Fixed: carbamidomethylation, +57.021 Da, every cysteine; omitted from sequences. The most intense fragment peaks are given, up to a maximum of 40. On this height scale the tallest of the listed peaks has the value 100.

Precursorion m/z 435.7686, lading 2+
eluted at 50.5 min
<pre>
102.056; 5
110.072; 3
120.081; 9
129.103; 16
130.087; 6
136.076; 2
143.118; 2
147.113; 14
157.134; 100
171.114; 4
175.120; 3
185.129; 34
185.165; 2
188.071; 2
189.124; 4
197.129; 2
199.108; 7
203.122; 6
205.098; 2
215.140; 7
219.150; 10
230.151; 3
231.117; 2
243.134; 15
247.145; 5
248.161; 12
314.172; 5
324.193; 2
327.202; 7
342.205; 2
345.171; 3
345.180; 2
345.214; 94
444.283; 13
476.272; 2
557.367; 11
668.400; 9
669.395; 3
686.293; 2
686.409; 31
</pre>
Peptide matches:
1. ALELVPTK (high, 99%)
PTMs: none; Molecular formula: C40H71N9O12; Precursor mass error: +0.5 ppm; Matched intensity: 86%; Source protein: Fructose-1,6-bisphosphatase, cytosolic (AXG93_4491s1030, A0A176WS00); Organism: Marchantia polymorpha; Neutral mass: 869.523 Da
Fragment annotation:
  157.13 a2
  345.21 y3
  185.13 b2
  686.41 y6
  129.10 y1-H2O
  243.13 int(LE)
  147.11 y1
  444.28 y4
  248.16 y2
  557.37 y5
  668.40 y6-H2O
  215.14 int(LE-CO)
  199.11 int(PT)
  327.20 y3-H2O
  130.09 y1-NH3
  102.06 E immonium
  314.17 b3
  171.11 int(PT-CO)
  230.15 y2-H2O
  197.13 int(VP)
  342.21 int(ELV)
  324.19 int(ELV-H2O)

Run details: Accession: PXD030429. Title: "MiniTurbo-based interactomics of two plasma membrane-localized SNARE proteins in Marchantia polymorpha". This sample is of Marchantia polymorpha origin. Enzyme: trypsin. Spectra from Q Exactive, fragmentation method HCD.